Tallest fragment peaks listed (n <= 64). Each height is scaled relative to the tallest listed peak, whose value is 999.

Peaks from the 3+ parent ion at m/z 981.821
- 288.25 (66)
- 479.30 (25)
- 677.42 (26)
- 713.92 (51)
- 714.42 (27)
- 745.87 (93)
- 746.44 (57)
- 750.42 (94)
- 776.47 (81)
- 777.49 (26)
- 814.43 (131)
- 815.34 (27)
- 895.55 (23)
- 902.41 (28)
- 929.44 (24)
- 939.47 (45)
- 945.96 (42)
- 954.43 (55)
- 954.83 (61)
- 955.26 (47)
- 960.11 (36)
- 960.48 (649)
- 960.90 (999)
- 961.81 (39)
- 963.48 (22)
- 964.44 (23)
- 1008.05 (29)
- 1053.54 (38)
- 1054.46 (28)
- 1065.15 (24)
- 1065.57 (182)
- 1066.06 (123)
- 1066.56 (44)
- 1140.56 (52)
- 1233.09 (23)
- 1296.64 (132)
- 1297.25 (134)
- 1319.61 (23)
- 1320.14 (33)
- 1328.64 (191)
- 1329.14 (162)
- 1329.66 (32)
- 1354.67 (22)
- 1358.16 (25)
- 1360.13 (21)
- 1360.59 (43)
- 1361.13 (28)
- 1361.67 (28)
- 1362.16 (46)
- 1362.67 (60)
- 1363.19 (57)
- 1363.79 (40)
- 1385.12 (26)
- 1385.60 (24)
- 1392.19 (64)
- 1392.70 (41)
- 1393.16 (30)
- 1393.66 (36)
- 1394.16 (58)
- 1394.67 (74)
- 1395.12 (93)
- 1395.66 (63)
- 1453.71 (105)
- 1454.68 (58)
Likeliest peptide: [+304.2071]-SSPTVYNSPTDK[+304.2071]EDYM[+15.9949]TDLR - secure, 99%
Elemental formula: C114[13C]14H201N27[15N]4O45S; Calculated mass: 2942.4465 Da; Explained intensity: 28%; Backbone bonds with an ion: 11 of 19; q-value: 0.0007; Protein: Transmembrane protein 209 (TMEM209, Q96SK2); Position in protein: 221-240; Precursor neutral mass: 2942.441 Da; Stretches of unproven order: S1-S2, P3-T4, P9-D11, K12-E13, Y15-D18
Fragment assignments: 288.25 y2; 814.43 y6; 929.44 y7; 745.87 y9^2+; 902.41 y12^2+; 945.96 y13^2+; 1233.09 y18^2+; 479.30 b2; 677.42 b4; 776.47 b5; 939.47 b6; 1053.54 b7; 1140.56 b8; 1453.71 b11; 1008.05 b13^2+; 1065.57 b14^2+; 1328.64 b18^2+; 1385.12 b19^2+; 750.42 y16-H2O^3+; 777.49 b5 isotope; 815.34 y6 isotope; 1054.46 b7 isotope; 1454.68 b11 isotope

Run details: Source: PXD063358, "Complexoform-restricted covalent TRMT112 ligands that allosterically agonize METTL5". The sample material stems from Homo sapiens. Conditions of this sample: strain: Ramos; material: cells; extract: streptavidin enrichment of probe-labelled proteins (protein-directed ABPP); method: TMT multiplex, MS3, Orbitrap; multiplexed conditions: DMSO or competitors FWG-1A, FWG-1B, FWG-2A, FWG-2B (50 µM, 3 h) followed by alkyne probes FWG-3A, FWG-3B, FWG-4A, FWG-4B (10 µM, 1 h); fraction: 06. The protease here was trypsin. Peptide fragmentation: CID. MS2 resolution: low (0.5 m/z tolerance).